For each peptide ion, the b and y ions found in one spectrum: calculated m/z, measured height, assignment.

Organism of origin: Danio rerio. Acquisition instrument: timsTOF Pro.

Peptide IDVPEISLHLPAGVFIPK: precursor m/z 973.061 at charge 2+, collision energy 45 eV
229.12 9 b2
244.17 100 y2
328.19 24 b3
357.25 27 y3
425.24 14 b4
504.32 7 y4
554.28 6 b5
660.41 3 y6
667.37 12 b6
731.45 7 y7
754.40 7 b7
828.50 3 y8
867.48 10 b8
941.58 7 y9
1004.54 31 b9
1078.64 6 y10
1117.63 4 b10
1191.72 3 y11
1278.76 7 y12

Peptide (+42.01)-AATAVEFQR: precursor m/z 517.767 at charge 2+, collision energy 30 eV
286.14 39 b3
303.18 14 y2
357.18 34 b4
450.25 35 y3
456.25 22 b5
579.29 100 y4
585.29 24 b6
678.36 22 y5
732.36 12 b7
749.39 43 y6
850.44 52 y7
860.41 21 b8
921.48 52 y8

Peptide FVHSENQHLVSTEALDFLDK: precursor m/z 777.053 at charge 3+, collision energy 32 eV
384.20 77 b3
490.22 79 b8^2
522.29 11 y4
546.76 100 b9^2
637.32 57 y5
750.40 23 y6
754.86 64 b13^2
790.38 42 b14^2
842.38 41 b7
846.92 94 b15^2
950.48 22 y8
973.48 41 y17^2
1042.01 93 y18^2
1138.56 57 y10